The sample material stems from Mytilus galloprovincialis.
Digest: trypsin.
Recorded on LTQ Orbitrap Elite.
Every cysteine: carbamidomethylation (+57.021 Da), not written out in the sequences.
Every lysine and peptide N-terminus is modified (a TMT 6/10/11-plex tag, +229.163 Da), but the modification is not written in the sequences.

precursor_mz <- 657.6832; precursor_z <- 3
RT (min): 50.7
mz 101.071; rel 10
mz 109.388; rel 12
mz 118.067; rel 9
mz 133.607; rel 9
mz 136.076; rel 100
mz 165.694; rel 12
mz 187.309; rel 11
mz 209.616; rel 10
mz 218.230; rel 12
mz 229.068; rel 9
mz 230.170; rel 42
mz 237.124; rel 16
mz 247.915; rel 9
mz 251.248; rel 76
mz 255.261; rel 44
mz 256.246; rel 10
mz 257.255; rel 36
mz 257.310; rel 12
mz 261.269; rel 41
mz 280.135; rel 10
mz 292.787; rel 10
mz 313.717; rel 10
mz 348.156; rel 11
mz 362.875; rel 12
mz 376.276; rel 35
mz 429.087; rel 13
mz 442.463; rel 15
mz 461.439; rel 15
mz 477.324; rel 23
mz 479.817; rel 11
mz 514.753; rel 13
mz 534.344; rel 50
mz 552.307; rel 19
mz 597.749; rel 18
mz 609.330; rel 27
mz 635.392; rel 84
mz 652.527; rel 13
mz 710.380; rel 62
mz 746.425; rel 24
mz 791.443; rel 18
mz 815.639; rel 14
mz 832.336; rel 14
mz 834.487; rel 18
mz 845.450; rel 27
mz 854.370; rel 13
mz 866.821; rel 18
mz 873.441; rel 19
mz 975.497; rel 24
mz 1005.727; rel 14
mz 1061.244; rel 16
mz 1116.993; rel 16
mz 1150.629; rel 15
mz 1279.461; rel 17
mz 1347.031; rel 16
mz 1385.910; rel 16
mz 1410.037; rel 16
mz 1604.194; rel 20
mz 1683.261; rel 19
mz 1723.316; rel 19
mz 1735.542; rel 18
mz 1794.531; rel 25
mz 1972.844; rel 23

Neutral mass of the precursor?
(m/z − 1.00728) × 3 = 1970.028 Da.

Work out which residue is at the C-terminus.
Lysine [K].

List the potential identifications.
HGQGTYTYAQTGTK
Probability: 99%

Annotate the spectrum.
376.276  y1
477.324  y2
534.344  y3
635.392  y4
834.487  y6
552.307  b3
609.330  b4
710.380  b5
873.441  b6
746.425  y5-NH3
845.450  a6
101.071  imm. Q
136.076  imm. Y
230.170  cleaved tag

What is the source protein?
Radial spoke head 1 homolog (MGAL_10B001811, A0A8B6D4J4), residues 123 to 136.

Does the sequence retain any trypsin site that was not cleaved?
Zero missed sites.

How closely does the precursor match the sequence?
Using the theoretical m/z of 657.6827, one obtains an error of +0.7 ppm.